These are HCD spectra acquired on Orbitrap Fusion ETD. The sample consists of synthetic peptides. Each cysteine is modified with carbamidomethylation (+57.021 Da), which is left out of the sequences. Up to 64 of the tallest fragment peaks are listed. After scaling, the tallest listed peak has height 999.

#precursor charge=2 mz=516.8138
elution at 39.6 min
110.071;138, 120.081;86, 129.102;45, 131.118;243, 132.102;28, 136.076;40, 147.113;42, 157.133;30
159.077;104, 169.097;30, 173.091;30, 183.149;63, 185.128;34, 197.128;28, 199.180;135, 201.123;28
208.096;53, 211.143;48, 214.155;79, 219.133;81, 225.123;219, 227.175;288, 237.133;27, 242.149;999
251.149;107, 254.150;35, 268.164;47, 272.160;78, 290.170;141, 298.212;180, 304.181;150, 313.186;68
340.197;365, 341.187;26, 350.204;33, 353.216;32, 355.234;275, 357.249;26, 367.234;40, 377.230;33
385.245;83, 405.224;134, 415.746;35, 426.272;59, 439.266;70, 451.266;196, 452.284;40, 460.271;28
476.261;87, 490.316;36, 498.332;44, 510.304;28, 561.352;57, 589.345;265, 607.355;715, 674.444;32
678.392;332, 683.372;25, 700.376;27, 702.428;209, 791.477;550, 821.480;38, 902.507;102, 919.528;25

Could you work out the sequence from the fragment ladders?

With m/z 516.8138 and charge 2+, the precursor has a neutral mass of 1031.613 Da.

y series, read from the C-terminus, beginning at water plus a proton (19.018):
y? 340.197: +321.179 = an unresolved gap
y? 439.266: +99.069 = V
y? 510.304: +71.038 = A
y? 607.355: +97.051 = P
y? 678.392: +71.037 = A
y? 791.477: +113.085 = L/I
y? 919.528: +128.051 = Q
From the last y ion up to MH+: 113.09 = L/I

We read the b series from the N-terminus, starting from a proton (1.007):
b2 242.149: +241.142 = possibly L/I + Q (order not shown)
b3 355.234: +113.085 = L/I
b4 426.272: +71.038 = A

What the steps support is LQLAPAV<321.179>; they leave the rest open. Leu and Ile weigh the same, so both are written L.

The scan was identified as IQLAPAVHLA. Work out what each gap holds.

321.179 Da is HLA, whose residues add up to 321.180.
The whole peptide comes to 1031.613 Da, against 1031.613 measured.

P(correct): 99%
What each peak is: 110.071 H immonium | 169.097 internal-AP | 185.128 y2-H2O | 214.155 a2 | 225.123 b2-NH3 | 237.133 internal-VH | 242.149 b2 | 251.149 internal-HL | 268.164 internal-PAV | 304.181 y6++ | 313.186 internal-QLA | 340.197 y3 | 353.216 internal-LAPA | 355.234 b3 | 405.224 internal-PAVH | 415.746 b8++ | 426.272 b4 | 439.266 y4 | 460.271 y9++ | 510.304 y5 | 607.355 y6 | 678.392 y7 | 791.477 y8 | 902.507 y9-NH3 | 919.528 y9